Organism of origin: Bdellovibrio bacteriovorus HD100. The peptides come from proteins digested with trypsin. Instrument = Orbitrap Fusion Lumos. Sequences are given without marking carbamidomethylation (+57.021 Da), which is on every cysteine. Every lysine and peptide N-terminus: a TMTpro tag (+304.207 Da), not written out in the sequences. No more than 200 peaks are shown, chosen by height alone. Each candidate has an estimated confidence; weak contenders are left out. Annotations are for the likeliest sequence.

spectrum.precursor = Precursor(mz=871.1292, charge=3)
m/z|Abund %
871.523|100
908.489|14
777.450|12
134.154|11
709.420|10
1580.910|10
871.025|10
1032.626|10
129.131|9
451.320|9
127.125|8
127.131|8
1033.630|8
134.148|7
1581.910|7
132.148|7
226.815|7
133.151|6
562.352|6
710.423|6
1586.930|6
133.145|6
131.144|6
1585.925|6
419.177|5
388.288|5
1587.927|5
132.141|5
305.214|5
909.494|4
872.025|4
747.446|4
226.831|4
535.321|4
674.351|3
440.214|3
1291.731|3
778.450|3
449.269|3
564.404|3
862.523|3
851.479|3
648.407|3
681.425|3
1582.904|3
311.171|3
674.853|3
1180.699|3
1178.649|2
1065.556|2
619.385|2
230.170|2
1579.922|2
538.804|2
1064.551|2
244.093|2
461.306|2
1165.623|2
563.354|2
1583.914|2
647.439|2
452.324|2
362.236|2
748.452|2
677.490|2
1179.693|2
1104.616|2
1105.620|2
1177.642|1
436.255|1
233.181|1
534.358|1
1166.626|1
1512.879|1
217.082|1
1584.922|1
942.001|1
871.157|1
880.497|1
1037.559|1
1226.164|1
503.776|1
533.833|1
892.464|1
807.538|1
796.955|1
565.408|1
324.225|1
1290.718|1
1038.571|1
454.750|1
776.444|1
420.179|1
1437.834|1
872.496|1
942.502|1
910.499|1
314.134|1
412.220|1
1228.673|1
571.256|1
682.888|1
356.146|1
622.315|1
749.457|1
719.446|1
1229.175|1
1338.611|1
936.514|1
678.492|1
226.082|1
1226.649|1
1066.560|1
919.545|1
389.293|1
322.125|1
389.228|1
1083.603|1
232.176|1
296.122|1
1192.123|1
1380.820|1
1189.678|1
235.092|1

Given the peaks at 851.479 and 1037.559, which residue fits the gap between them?
The spacing of 186.080 matches tryptophan (W), whose residue mass is 186.079.

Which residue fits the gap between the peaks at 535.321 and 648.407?
That is a gap of 113.086, so it matches leucine or isoleucine (L/I) (residue mass 113.084).

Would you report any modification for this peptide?
No, none to report.

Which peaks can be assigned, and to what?
reporter 127.125, reporter 127.131, reporter 129.131, reporter 131.144, reporter 132.141, reporter 132.148, reporter 133.145, reporter 133.151, reporter 134.148, reporter 134.154, y2-H2O 217.082, y2 235.092, internal-PSE-H2O 296.122, intact tag 305.214, internal-PVN 311.171, internal-PSE 314.134, y3 322.125, y4 419.177, y4 M+1 420.179, b1 436.255, internal-PVNE 440.214, b2 535.321, b3 648.407, internal-GAWK 747.446, internal-GAWK M+1 748.452, a4 749.457, b4 777.450, b4 M+1 778.450, y5 851.479, a5 880.497, b5 908.489, b5 M+1 909.494, b5 M+2 910.499, y6 1037.559, y6 M+1 1038.571, b7 1104.616, b7 M+1 1105.620, y8 1165.623, y8 M+1 1166.626

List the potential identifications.
MVIEMPVNEVGAWKPSES
Estimated probability: 99%
Further peaks fit a co-eluting peptide: GSLFPEELLK [z=2] - b2 449.269, y1 451.320, b3 562.352, y2 564.404, y3 677.490, b4 709.420, y6 1032.626, b7 1064.551, b8 1177.642, y7 1179.693, b9 1290.718